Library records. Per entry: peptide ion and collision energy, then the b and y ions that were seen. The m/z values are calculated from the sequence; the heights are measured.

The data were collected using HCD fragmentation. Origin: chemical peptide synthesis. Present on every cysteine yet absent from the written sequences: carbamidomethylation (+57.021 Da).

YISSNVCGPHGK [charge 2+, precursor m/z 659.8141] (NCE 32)
147.113 ... 16 <y1>
204.134 ... 12 <y2>
277.155 ... 29 <b2>
438.246 ... 9 <y4>
495.267 ... 12 <y5>
521.740 ... 22 <y10 2+>
578.282 ... 11 <y11 2+>
655.298 ... 30 <y6>
868.409 ... 10 <y8>
955.441 ... 17 <y9>
1042.474 ... 100 <y10>

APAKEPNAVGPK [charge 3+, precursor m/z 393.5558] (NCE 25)
147.113 ... 9 <y1>
169.097 ... 15 <b2>
200.631 ... 4 <y4 2+>
240.134 ... 5 <b3>
244.166 ... 10 <y2>
301.187 ... 18 <y3>
341.698 ... 9 <y7 2+>
354.687 ... 6 <b7 2+>
400.255 ... 16 <y4>
470.267 ... 22 <y9 2+>
471.293 ... 10 <y5>
497.272 ... 11 <b5>
505.785 ... 70 <y10 2+>
554.311 ... 100 <y11 2+>
682.388 ... 28 <y7>
811.431 ... 19 <y8>
939.526 ... 8 <y9>

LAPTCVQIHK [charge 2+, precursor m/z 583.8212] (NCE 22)
147.113 ... 1 <y1>
185.128 ... 4 <b2>
284.172 ... 1 <y2>
491.761 ... 100 <y8 2+>
525.314 ... 1 <y4>
527.279 ... 5 <y9 2+>
624.383 ... 1 <y5>
784.413 ... 2 <y6>
885.461 ... 1 <y7>
982.514 ... 9 <y8>
1020.530 ... 1 <b9>

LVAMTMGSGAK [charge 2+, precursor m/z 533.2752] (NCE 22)
147.113 ... 1 <y1>
213.160 ... 59 <b2>
218.150 ... 1 <y2>
275.171 ... 1 <y3>
284.197 ... 16 <b3>
326.160 ... 1 <y7 2+>
362.203 ... 1 <y4>
391.680 ... 1 <y8 2+>
415.237 ... 3 <b4>
419.225 ... 5 <y5>
427.199 ... 4 <y9 2+>
476.733 ... 3 <y10 2+>
516.285 ... 2 <b5>
550.265 ... 7 <y6>
647.326 ... 1 <b6>
651.313 ... 19 <y7>
782.354 ... 16 <y8>
791.379 ... 1 <b8>
848.400 ... 1 <b9>
853.391 ... 100 <y9>
919.438 ... 1 <b10>
952.459 ... 4 <y10>

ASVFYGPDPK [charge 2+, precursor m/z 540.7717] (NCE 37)
147.113 ... 10 <y1>
159.076 ... 10 <b2>
244.166 ... 100 <y2>
258.145 ... 7 <b3>
359.193 ... 1 <y3>
405.213 ... 1 <b4>
456.245 ... 8 <y4>
513.267 ... 32 <y5>
676.330 ... 28 <y6>
823.398 ... 25 <y7>
922.467 ... 4 <y8>
1009.499 ... 1 <y9>

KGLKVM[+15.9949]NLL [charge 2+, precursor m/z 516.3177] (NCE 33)
132.102 ... 27 <y1>
186.124 ... 12 <b2>
245.186 ... 41 <y2>
299.208 ... 43 <b3>
337.207 ... 17 <b6 2+>
359.229 ... 5 <y3>
394.228 ... 55 <b7 2+>
427.303 ... 38 <b4>
450.770 ... 75 <b8 2+>
506.264 ... 6 <y4>
526.371 ... 22 <b5>
673.407 ... 51 <b6>
733.428 ... 12 <y6>
787.449 ... 100 <b7>
846.512 ... 9 <y7>
900.534 ... 15 <b8>
903.533 ... 40 <y8>

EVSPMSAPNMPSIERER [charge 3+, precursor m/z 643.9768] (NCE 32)
175.119 ... 8 <y1>
229.118 ... 11 <b2>
443.741 ... 4 <y7 2+>
460.263 ... 3 <y3>
509.261 ... 2 <y8 2+>
566.282 ... 1 <y9 2+>
614.809 ... 72 <y10 2+>
650.327 ... 31 <y11 2+>
693.843 ... 100 <y12 2+>
759.364 ... 53 <y13 2+>
799.365 ... 5 <b8>
807.890 ... 88 <y14 2+>
851.406 ... 60 <y15 2+>
886.474 ... 5 <y7>
1228.610 ... 2 <y10>

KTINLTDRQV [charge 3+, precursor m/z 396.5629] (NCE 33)
118.086 ... 23 <y1>
229.142 ... 3 <b4 2+>
230.150 ... 6 <b2>
246.145 ... 3 <y2>
309.664 ... 2 <y5 2+>
336.208 ... 1 <b6 2+>
343.234 ... 15 <b3>
402.246 ... 37 <y3>
457.277 ... 25 <b4>
471.772 ... 4 <b8 2+>
517.273 ... 100 <y4>
535.801 ... 1 <b9 2+>
570.361 ... 15 <b5>
618.321 ... 72 <y5>
731.405 ... 4 <y6>

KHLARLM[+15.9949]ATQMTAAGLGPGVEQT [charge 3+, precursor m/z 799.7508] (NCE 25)
120.066 ... 8 <y1>
248.124 ... 22 <y2>
377.167 ... 12 <y3>
630.309 ... 23 <y6>
649.347 ... 9 <b11 2+>
687.331 ... 24 <y7>
699.871 ... 7 <b12 2+>
735.389 ... 23 <b13 2+>
770.908 ... 32 <b14 2+>
800.415 ... 43 <y8>
855.961 ... 82 <b16 2+>
884.471 ... 100 <b17 2+>
932.998 ... 5 <b18 2+>
961.509 ... 56 <b19 2+>
1011.043 ... 65 <b20 2+>
1075.564 ... 48 <b21 2+>
1139.593 ... 4 <b22 2+>

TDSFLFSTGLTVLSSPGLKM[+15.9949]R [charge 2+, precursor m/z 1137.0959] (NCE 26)
175.119 ... 27 <y1>
450.249 ... 15 <y3>
451.182 ... 22 <b4>
564.266 ... 49 <b5>
711.335 ... 40 <b6>
717.408 ... 84 <y6>
781.932 ... 16 <y15 2+>
804.440 ... 53 <y7>
855.466 ... 43 <y16 2+>
891.472 ... 76 <y8>
1004.556 ... 100 <y9>
1029.059 ... 79 <y19 2+>
1069.520 ... 28 <b10>
1103.624 ... 54 <y10>
1204.672 ... 73 <y11>
1317.756 ... 27 <y12>
1374.777 ... 70 <y13>
1475.825 ... 36 <y14>
1562.857 ... 80 <y15>
1709.925 ... 26 <y16>

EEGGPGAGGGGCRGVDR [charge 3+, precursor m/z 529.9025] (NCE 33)
175.119 ... 16 <y1>
195.111 ... 1 <y3 2+>
259.092 ... 8 <b2>
290.146 ... 1 <y2>
301.672 ... 1 <y5 2+>
316.114 ... 1 <b3>
373.135 ... 1 <b4>
410.198 ... 1 <y7 2+>
438.709 ... 2 <y8 2+>
446.236 ... 1 <y4>
467.220 ... 10 <y9 2+>
495.730 ... 100 <y10 2+>
531.249 ... 38 <y11 2+>
559.760 ... 71 <y12 2+>
608.286 ... 80 <y13 2+>
636.797 ... 19 <y14 2+>
665.307 ... 100 <y15 2+>
729.829 ... 4 <y16 2+>

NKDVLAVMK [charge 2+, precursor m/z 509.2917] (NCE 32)
147.113 ... 47 <y1>
243.145 ... 15 <b2>
278.153 ... 55 <y2>
321.184 ... 1 <b6 2+>
358.172 ... 16 <b3>
377.222 ... 19 <y3>
448.259 ... 24 <y4>
452.270 ... 31 <y8 2+>
561.343 ... 28 <y5>
570.325 ... 4 <b5>
641.362 ... 17 <b6>
660.411 ... 36 <y6>
740.430 ... 16 <b7>
775.438 ... 100 <y7>
871.471 ... 3 <b8>
903.533 ... 6 <y8>